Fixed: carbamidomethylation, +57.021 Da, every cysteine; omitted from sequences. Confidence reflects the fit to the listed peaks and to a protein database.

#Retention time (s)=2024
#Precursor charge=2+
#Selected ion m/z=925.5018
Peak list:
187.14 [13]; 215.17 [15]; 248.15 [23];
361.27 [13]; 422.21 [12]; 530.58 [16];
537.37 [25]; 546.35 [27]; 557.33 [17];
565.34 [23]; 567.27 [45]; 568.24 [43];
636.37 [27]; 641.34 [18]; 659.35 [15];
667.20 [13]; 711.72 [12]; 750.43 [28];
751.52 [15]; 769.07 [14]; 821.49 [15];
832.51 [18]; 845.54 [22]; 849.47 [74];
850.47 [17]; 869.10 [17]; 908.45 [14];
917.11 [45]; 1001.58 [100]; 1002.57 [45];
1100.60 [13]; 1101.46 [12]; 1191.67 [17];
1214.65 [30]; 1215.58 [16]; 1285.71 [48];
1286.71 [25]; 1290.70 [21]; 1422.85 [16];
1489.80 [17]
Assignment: ITVNHANVPNMLGQITK (prob. 99%)
Mods: none | Chemical formula: C80H136N24O24S | Calculated mass: 1848.9880 Da | Matched intensity: 70% | Order not fixed by the main ion series: P9-M11, G13-Q14, T16-K17
What each peak is: {"y9": 1001.58, "b8": 849.47, "y12": 1285.71, "y9 iso1": 1002.57, "y11": 1214.65, "b7": 750.43, "b6": 636.37, "y5": 546.35, "a5": 537.37, "b5": 565.34, "y2": 248.15, "b8-NH3": 832.51, "y6-H2O": 641.34, "b11": 1191.67, "b14": 1489.80, "b8 iso1": 850.47, "y16^2": 869.10, "y13": 1422.85, "y11 iso1": 1215.58, "b2": 215.17, "b7 iso1": 751.52, "y6": 659.35, "a8": 821.49, "y14^2": 769.07, "y10": 1100.60, "a2": 187.14, "y3": 361.27}

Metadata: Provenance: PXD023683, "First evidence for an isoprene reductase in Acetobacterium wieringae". Sample details: organism: enrichment culture (Acetobacterium wieringae and Comamonas sp.); material: cells; medium: H2/bicarbonate minimal medium; treatment: isoprene; time: 10 days. Proteins were proteolysed with trypsin. Instrument: Orbitrap Fusion Lumos (fragmentation by HCD). MS2 resolution: low (0.5 m/z tolerance).